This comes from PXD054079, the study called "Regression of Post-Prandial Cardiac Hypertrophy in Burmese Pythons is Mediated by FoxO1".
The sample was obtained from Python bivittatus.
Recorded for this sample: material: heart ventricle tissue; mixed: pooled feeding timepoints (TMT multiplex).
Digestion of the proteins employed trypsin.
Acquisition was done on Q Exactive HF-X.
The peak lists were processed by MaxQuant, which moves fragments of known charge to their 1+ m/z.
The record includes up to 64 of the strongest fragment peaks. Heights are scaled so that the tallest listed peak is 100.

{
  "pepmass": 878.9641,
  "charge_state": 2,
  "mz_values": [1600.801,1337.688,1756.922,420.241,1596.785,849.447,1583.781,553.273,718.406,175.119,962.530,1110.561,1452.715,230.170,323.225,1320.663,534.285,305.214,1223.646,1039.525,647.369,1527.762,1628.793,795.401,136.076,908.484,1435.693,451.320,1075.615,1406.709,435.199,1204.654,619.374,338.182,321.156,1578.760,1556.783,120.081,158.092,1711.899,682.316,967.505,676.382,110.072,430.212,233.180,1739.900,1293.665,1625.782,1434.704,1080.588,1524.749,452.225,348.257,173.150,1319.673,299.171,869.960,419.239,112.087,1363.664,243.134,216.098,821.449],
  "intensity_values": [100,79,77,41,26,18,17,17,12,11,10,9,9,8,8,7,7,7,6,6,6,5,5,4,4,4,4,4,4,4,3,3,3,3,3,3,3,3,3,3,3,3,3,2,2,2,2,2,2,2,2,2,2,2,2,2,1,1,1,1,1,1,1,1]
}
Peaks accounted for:
* 112.087 = R-NH3 immonium
* 136.076 = Y immonium
* 158.092 = y1-NH3
* 175.119 = y1
* 216.098 = internal TN
* 243.134 = internal LE
* 299.171 = internal NIA
* 305.214 = whole tag
* 321.156 = y2-NH3
* 338.182 = y2
* 420.241 = b1
* 430.212 = internal NIAM
* 435.199 = y3-NH3
* 452.225 = y3
* 534.285 = b2
* 553.273 = y4
* 619.374 = a3
* 647.369 = b3
* 682.316 = y5
* 718.406 = b4
* 795.401 = y6
* 821.449 = a5
* 849.447 = b5
* 869.960 = precursor-H2O^2
* 908.484 = y7
* 962.530 = b6
* 1039.525 = y8
* 1075.615 = b7
* 1110.561 = y9
* 1204.654 = b8
* 1223.646 = y10
* 1319.673 = y11-H2O
* 1320.663 = y11-NH3
* 1337.688 = y11
* 1756.922 = precursor
Ranking:
  (tmtpro)-N(deam)NIAMILETNYR [confident]
PTMs: a TMTpro tag on the N-terminus and deamidation on N1
Chemical formula: C70[13C]7H126N18[15N]2O24S
Precursor mass error: -0.8 ppm
Intensity explained: 62%
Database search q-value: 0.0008
Species: Python bivittatus